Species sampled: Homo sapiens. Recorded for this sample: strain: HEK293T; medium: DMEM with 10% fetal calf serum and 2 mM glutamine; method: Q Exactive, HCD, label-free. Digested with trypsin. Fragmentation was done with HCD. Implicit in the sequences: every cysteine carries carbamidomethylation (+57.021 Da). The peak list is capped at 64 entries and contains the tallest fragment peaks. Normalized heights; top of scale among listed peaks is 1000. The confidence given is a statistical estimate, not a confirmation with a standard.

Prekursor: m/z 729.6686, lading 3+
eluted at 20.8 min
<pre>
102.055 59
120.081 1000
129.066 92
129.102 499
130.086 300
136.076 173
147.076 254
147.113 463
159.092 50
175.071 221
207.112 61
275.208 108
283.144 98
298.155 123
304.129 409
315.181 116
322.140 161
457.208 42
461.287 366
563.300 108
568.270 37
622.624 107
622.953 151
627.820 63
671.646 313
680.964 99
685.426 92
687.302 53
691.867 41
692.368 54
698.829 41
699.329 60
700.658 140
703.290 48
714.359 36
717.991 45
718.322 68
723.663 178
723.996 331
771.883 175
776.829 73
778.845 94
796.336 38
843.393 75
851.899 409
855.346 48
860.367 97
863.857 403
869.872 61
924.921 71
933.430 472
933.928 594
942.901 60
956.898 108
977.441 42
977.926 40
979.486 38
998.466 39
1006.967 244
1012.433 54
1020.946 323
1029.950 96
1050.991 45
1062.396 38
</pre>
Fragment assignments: 102.055 = immonium E; 120.081 = immonium F; 129.102 = y1-18; 130.086 = y1-17; 136.076 = immonium Y; 147.076 = a2; 147.113 = y1; 159.092 = immonium W; 175.071 = b2; 275.208 = y2; 304.129 = b3-18; 315.181 = internal WK; 322.140 = b3; 461.287 = y3; 563.300 = y8(2+); 622.624 = y13(3+); 622.953 = y13(3+)+i; 627.820 = y9(2+); 671.646 = y14(3+); 691.867 = y10(2+); 692.368 = y10(2+)+i; 700.658 = y15(3+); 723.663 = p-18(3+); 723.996 = p-17(3+); 771.883 = y11(2+); 843.393 = y12-17(2+); 851.899 = y12(2+); 855.346 = b13-17(2+); 863.857 = b13(2+); 924.921 = y13-17(2+); 933.430 = y13(2+); 933.928 = y13(2+)+i; 956.898 = b14(2+); 1006.967 = y14(2+); 1012.433 = b15-17(2+); 1020.946 = b15(2+); 1062.396 = b8
Best candidate: SSFYCCKEHQRQDWKK
Reliability: 99%
Intensity explained: 83%; Bonds covered: 11 of 15; From protein: Egl nine homolog 1 (EGLN1, Q9GZT9); Position in protein: 38-53; Species: Homo sapiens; Measured neutral mass: 2185.984 Da; Stretches of unproven order: H9-D13